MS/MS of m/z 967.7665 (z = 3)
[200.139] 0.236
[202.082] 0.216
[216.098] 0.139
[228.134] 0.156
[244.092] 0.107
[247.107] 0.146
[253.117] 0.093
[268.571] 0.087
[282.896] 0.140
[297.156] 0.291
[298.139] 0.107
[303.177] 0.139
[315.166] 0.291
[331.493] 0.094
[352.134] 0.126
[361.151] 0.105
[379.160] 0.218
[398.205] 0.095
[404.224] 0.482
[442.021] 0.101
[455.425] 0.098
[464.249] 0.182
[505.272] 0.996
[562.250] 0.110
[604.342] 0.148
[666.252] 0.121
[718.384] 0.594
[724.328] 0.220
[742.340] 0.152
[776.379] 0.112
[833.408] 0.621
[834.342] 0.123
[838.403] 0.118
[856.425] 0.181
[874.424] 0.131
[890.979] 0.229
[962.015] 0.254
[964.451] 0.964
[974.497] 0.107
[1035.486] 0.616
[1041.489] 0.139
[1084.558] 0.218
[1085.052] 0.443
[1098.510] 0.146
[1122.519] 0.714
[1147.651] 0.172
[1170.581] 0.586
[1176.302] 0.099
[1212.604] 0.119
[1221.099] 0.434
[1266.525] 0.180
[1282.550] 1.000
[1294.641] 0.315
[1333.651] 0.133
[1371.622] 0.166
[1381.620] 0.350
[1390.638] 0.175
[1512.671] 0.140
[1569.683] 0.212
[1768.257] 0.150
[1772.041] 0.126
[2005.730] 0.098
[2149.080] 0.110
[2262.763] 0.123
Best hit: YTNLSYIGEGAYGMVC(cam)SAMDNVTTQR
Chance of being right: 99%
Modified residues: carbamidomethylation on C16; Calculated mass: 2900.2779 Da; Bond coverage: 17 of 25; Protein match: Mitogen-activated protein kinase (MAPK3, A0A671UCI2); Neutral mass: 2900.278 Da; Residues whose order the peaks leave open: Y1-N3, L4-Y6, I7-E9, A11-Y12, Q25-R26
Peak labels:
200.139	int(NL-CO)
216.098	int(TN)
228.134	int(NL)
244.092	int(GEG)
247.107	b2-H2O
297.156	int(NLS-H2O)
303.177	y2
315.166	int(NLS)
352.134	int(YGM)
361.151	b3-H2O
379.160	b3
404.224	y3
505.272	y4
562.250	b5-NH3
604.342	y5
718.384	y6
724.328	b6-H2O
742.340	b6
833.408	y7
838.403	b7-NH3
964.451	y8
1035.486	y9
1041.489	b9
1098.510	b10
1122.519	y10
1282.550	y11
1371.622	b13-H2O
1381.620	y12
1512.671	y13
1569.683	y14

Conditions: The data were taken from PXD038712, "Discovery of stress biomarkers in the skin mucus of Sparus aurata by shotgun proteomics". Organism(s): Sparus aurata. Sample conditions: material: skin mucus; treatment: hypoxia. The digesting enzyme was trypsin. Spectra from Q Exactive.